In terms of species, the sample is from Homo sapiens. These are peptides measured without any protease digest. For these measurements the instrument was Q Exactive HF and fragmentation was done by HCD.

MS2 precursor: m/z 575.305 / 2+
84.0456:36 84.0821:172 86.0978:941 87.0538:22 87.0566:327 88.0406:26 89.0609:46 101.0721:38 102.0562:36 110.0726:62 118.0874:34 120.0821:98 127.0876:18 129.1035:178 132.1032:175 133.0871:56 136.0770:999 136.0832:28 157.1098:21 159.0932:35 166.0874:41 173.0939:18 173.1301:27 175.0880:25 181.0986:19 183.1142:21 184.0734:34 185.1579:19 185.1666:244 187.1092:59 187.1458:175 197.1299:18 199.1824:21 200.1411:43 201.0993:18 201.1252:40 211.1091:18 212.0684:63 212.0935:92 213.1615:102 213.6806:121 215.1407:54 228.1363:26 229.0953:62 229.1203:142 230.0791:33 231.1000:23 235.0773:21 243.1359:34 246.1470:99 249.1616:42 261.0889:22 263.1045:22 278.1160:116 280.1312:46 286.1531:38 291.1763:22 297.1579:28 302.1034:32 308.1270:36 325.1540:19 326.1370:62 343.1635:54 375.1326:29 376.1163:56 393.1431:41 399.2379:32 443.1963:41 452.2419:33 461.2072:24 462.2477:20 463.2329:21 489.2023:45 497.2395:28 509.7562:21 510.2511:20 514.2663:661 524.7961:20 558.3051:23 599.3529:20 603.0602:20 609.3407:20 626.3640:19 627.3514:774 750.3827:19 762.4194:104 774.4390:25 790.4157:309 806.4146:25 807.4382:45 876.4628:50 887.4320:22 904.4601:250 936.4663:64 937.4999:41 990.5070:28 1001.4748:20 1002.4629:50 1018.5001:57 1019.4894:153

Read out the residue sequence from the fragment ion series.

Since the precursor at m/z 575.305 has charge 2+, its neutral mass is 1148.595 Da.

b ions read from the N-terminal end; the starting point is a proton (1.007):
b2 286.1531: +285.1458 = a gap (could be E + R, or V + W, in either order)
b3 399.2379: +113.0848 = L/I
b4 514.2663: +115.0284 = D
b5 627.3514: +113.0851 = L/I
b6 790.4157: +163.0643 = Y
b7 904.4601: +114.0444 = N
b8 1018.5001: +114.0400 = N
From the end of the b ladder to the whole peptide (MH+, less water): 113.09 = L/I

These steps get as far as [285.1458]LDLYNNL, leaving the gaps open. L stands for leucine or isoleucine, which have the same mass.

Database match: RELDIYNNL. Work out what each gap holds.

285.1458 Da is RE, whose residues add up to 285.144.
The peptide's calculated mass is 1148.583 Da.

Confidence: very high, 99%
Annotation: {"132.1032": "y1 +L", "246.1470": "y2 +N", "286.1531": "b2 +RE", "399.2379": "b3 +L", "514.2663": "b4 +D", "627.3514": "b5 +I", "790.4157": "b6 +Y", "904.4601": "b7 +N", "1018.5001": "b8 +N", "509.7562": "b8^2+", "228.1363": "y2-H2O", "229.1203": "y2-NH3", "343.1635": "y3-NH3", "497.2395": "b4-NH3", "609.3407": "b5-H2O", "887.4320": "b7-NH3", "1001.4748": "b8-NH3", "599.3529": "a5", "762.4194": "a6", "876.4628": "a7", "990.5070": "a8", "201.0993": "int NN-CO", "215.1407": "int EL-CO", "229.0953": "int NN", "243.1359": "int EL", "278.1160": "int YN", "84.0456": "immonium E-H2O", "86.0978": "immonium L/I", "87.0566": "immonium N", "88.0406": "immonium D", "102.0562": "immonium E", "136.0770": "immonium Y", "510.2511": "b8^2+ isotope"}